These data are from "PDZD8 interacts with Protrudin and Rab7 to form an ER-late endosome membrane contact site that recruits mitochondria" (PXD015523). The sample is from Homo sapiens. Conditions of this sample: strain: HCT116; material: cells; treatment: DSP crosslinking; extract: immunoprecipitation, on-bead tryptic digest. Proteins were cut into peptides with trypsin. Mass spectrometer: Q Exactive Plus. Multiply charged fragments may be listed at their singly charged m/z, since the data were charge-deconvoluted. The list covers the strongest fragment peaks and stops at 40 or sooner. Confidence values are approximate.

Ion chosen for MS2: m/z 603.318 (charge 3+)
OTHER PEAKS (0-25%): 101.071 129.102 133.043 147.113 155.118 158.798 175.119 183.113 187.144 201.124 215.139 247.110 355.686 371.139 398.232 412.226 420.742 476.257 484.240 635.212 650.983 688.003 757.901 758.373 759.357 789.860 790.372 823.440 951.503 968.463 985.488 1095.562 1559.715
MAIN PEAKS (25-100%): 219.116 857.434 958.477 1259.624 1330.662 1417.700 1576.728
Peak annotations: 147.113: y1 +K; 758.373: y8; 857.434: y9 +V; 985.488: y10 +Q; 355.686: b6 2+; 823.440: b7 +I; 412.226: b7 2+; 951.503: b8 +Q; 476.257: b8 2+; 129.102: y1-H2O; 968.463: y10-NH3; 484.240: y10-H2O 2+; 183.113: b2-NH3; 757.901: b15-H2O 2+; 101.071: immonium Q
Putative peptide: KAHLMEIQVN(-17.03)GGTVAEK
Probability correct: 35%
Alternatives: -